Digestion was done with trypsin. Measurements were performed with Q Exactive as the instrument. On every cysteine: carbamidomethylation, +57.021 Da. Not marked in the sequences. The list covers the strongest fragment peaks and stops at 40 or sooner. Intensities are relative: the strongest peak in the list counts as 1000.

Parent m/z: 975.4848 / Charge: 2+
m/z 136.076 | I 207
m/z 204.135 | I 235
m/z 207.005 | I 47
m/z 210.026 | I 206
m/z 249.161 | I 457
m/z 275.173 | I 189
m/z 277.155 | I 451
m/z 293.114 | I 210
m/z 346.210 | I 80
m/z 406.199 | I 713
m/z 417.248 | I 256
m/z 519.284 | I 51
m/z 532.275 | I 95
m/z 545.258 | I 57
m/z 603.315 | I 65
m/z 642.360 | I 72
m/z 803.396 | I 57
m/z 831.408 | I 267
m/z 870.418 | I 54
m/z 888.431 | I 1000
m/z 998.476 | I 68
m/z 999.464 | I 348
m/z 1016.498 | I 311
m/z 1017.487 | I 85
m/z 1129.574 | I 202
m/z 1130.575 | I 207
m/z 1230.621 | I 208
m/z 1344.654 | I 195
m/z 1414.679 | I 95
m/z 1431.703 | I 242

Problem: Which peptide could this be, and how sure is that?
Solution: IYELSNTLQGPMADAAAGK (confidence 0.99)

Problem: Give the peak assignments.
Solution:
| m/z | ion |
|---|---|
| 136.076 | immonium Y |
| 204.135 | y(2) |
| 249.161 | a(2) |
| 275.173 | y(3) |
| 277.155 | b(2) |
| 293.114 | internal-YE |
| 346.210 | y(4) |
| 406.199 | b(3) |
| 417.248 | y(5) |
| 519.284 | b(4) |
| 532.275 | y(6) |
| 603.315 | y(7) |
| 803.396 | b(7)-H2O |
| 831.408 | y(9) |
| 870.418 | y(10)-H2O |
| 888.431 | y(10) |
| 998.476 | y(11)-H2O |
| 999.464 | y(11)-NH3 |
| 1129.574 | y(12) |
| 1130.575 | y(12) M+1 |
| 1230.621 | y(13) |
| 1344.654 | y(14) |
| 1414.679 | y(15)-NH3 |
| 1431.703 | y(15) |

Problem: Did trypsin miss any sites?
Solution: No.

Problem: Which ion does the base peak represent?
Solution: Identity of m/z 888.431: y(10) - the last 10 residues (GPMADAAAGK), charge 1+.

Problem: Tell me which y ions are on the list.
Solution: y2, y3, y4, y5, y6, y7, y9, y10, y12, y13, y14 and y15.